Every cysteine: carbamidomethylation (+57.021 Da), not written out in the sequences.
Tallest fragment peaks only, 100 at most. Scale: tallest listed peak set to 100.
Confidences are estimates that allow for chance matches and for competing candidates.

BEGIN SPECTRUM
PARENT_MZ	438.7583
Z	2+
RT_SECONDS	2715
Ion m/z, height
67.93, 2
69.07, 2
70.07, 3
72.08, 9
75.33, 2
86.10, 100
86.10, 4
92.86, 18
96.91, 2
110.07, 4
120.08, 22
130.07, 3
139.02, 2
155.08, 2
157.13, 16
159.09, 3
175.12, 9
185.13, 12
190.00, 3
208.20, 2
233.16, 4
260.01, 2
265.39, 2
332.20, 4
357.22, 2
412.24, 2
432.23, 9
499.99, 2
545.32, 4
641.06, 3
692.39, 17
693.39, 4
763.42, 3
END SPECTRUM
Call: IAFLAWR - uncertain, 45%; else LAFLAWR - uncertain, 45%
These differ only by I and L, which have the same mass.
Precursor neutral mass: 875.502 Da
Peak labels (top candidate): Imm-L/I = 86.10, Imm-F = 120.08, a2 = 157.13, Imm-W = 159.09, y1 = 175.12, b2 = 185.13, b3 = 332.20, y3 = 432.23, y4 = 545.32, y5 = 692.39, y6 = 763.42

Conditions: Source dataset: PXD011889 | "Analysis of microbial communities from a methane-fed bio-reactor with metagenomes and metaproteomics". Recorded for this sample: organism: bioreactor microbial community (Methylocystis, Pseudoxanthomonas, Meiothermus); treatment: methane with selenate as electron acceptor. Cleaved with trypsin. The fragmentation method was HCD, and the measurements were made on Q Exactive Plus.